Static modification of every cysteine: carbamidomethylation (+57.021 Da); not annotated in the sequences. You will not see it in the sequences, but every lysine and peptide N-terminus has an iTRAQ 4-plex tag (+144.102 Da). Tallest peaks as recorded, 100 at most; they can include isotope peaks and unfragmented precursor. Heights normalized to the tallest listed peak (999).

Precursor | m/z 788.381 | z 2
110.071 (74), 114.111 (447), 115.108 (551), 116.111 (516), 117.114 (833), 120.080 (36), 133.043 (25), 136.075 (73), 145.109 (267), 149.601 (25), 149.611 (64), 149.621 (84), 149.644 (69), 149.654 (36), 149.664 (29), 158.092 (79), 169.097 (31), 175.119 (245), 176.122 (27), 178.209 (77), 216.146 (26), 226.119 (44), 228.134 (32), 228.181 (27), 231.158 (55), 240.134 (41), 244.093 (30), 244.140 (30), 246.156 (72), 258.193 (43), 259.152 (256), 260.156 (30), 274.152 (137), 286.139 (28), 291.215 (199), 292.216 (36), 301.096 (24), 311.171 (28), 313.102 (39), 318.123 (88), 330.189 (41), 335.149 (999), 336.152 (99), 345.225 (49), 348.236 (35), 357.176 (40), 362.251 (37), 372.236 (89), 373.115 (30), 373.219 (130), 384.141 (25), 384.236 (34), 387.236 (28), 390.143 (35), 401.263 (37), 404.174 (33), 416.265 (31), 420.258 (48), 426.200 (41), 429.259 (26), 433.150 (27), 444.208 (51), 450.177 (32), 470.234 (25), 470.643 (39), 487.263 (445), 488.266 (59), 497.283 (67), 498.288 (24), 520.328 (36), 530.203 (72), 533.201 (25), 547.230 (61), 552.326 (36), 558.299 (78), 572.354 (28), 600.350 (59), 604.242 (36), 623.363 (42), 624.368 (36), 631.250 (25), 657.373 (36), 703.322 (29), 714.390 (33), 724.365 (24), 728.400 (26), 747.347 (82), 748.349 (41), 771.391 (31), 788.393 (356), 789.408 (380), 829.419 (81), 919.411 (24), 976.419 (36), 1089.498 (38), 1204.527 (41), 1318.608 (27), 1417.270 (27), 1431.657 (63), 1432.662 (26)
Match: NIDINDVTPN[+0.9840]CR - confident, 99%
Modifications: deamidation on N10
Elemental formula: C61[13C]3H106N19[15N]O24S
Monoisotopic mass: 1574.7481 Da
Share of listed intensity explained: 62%
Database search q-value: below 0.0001
Protein: 26S proteasome regulatory subunit 8 (Psmc5, P62196)
Location: 102-113
Organism: Mus musculus
Neutral mass: 1574.747 Da
Residues the ladder does not order: V7-T8
Fragment assignments: tag reporter at 114.111 | tag reporter at 115.108 | tag reporter at 116.111 | tag reporter at 117.114 | imm. C(cam) at 133.043 | cleaved tag at 145.109 | y1-NH3 at 158.092 | y1 at 175.119 | y1 iso1 at 176.122 | internal IN at 228.134 | a1 at 231.158 | b1 at 259.152 | b1 iso1 at 260.156 | y2-NH3 at 318.123 | y2 at 335.149 | y2 iso1 at 336.152 | b2 at 372.236 | internal PN[+0.9840]C at 373.115 | y3-NH3 at 433.150 | y3 at 450.177 | b3-NH3 at 470.234 | b3 at 487.263 | b3 iso1 at 488.266 | y4-NH3 at 530.203 | y4 at 547.230 | a4 at 572.354 | b4 at 600.350 | y5-NH3 at 631.250 | b5 at 714.390 | y6 at 747.347 | y6 iso1 at 748.349 | b6 at 829.419 | y8 at 976.419 | y9 at 1089.498 | y10 at 1204.527

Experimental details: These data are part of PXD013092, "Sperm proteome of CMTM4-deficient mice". This sample is of Mus musculus origin. Protein digestion was performed with trypsin. MS instrument: Q Exactive.